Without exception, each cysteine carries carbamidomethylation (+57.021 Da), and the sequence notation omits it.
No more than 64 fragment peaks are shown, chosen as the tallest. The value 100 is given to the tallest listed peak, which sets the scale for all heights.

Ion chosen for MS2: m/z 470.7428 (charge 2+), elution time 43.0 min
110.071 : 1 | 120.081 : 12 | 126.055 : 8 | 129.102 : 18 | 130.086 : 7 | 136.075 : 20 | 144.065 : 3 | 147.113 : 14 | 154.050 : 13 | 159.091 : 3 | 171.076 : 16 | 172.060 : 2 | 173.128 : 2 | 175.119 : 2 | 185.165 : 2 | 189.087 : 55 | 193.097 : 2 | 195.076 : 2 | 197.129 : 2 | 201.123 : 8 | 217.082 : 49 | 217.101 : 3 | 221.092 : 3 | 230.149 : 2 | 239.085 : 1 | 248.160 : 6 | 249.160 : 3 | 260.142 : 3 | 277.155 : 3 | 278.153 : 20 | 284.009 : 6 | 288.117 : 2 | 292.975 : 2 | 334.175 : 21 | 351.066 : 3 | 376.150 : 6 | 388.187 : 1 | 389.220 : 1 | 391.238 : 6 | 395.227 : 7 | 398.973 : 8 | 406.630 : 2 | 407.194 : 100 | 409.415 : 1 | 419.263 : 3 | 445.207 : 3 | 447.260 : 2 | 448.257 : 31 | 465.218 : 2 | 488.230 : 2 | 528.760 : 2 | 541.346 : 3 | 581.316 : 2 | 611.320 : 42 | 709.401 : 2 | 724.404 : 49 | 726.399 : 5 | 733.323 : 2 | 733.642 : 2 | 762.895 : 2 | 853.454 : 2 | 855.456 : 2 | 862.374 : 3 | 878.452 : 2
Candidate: SEIYGLMK (99%)
Mods: none | Calculated mass: 939.4736 Da | Precursor error: -2.7 ppm | Intensity explained: 57%
Peak identities:
y1	147.113
y2	278.153
y3	391.238
y4	448.257
y5	611.320
y6	724.404
y7	853.454
b2	217.082
y1-18	129.102
y1-17	130.086
y2-18	260.142
a2	189.087
internal-YG-28	193.097
internal-YG	221.092
internal-IY-28	249.160
internal-IY	277.155
internal-IYG	334.175
internal-IYGL	447.260
internal-YGLM	465.218
Imm-Y	136.075

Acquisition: The origin of the sample is Homo sapiens. Ions fragmented via HCD.